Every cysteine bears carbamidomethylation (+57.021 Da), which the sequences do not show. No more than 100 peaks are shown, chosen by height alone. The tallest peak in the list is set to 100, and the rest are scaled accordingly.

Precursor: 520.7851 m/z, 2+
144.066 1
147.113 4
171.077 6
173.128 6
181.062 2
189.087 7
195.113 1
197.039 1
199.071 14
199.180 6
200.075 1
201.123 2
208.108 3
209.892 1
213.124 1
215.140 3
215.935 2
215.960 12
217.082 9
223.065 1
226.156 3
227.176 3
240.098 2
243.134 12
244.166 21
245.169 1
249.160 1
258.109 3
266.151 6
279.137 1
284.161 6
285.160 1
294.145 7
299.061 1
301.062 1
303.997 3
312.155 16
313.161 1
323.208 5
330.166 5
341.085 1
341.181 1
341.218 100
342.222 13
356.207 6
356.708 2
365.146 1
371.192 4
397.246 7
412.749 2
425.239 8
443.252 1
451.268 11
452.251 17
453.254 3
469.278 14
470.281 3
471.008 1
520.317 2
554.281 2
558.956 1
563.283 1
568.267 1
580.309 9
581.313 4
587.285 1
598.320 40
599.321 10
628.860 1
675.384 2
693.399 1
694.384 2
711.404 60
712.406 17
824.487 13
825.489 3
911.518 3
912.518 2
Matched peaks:
m/z 147.113: y1 +K
m/z 244.166: y2 +P
m/z 341.218: y3 +P
m/z 469.278: y4 +Q
m/z 598.320: y5 +E
m/z 711.404: y6 +L
m/z 356.207: y6++
m/z 824.487: y7 +I
m/z 412.749: y7++
m/z 911.518: y8 +S
m/z 217.082: b2 +ES
m/z 330.166: b3 +I
m/z 443.252: b4 +L
m/z 226.156: y2-H2O
m/z 323.208: y3-H2O
m/z 451.268: y4-H2O
m/z 452.251: y4-NH3
m/z 580.309: y5-H2O
m/z 693.399: y6-H2O
m/z 694.384: y6-NH3
m/z 199.071: b2-H2O
m/z 312.155: b3-H2O
m/z 425.239: b4-H2O
m/z 554.281: b5-H2O
m/z 189.087: a2
m/z 173.128: int SI-CO
m/z 195.113: int PP
m/z 199.180: int IL-CO
m/z 201.123: int SI
m/z 215.140: int LE-CO
m/z 227.176: int IL
m/z 240.098: int EQ-H2O
m/z 243.134: int LE
m/z 258.109: int EQ
m/z 371.192: int LEQ
m/z 200.075: b2-H2O isotope
m/z 245.169: y2 isotope
m/z 313.161: b3-H2O isotope
m/z 342.222: y3 isotope
m/z 356.708: y6++ isotope
m/z 453.254: y4-NH3 isotope
m/z 470.281: y4 isotope
m/z 581.313: y5-H2O isotope
m/z 599.321: y5 isotope
m/z 712.406: y6 isotope
m/z 825.489: y7 isotope
m/z 912.518: y8 isotope
Possible identities:
1. ESILEQPPK [0.99]
Elemental formula: C46H77N11O16
Calculated mass: 1039.5550 Da
Precursor error: +0.6 ppm
Share of listed intensity explained: 86%
Backbone bonds with an ion: 8 of 8
Species: Danio rerio
Neutral mass: 1039.556 Da
Order not fixed by the main ion series: none

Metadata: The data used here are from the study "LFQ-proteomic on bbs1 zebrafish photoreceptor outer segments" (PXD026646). The sample was prepared from Danio rerio. The peptides result from digestion with trypsin. The measurements used Q Exactive HF as the mass spectrometer and HCD for fragmentation.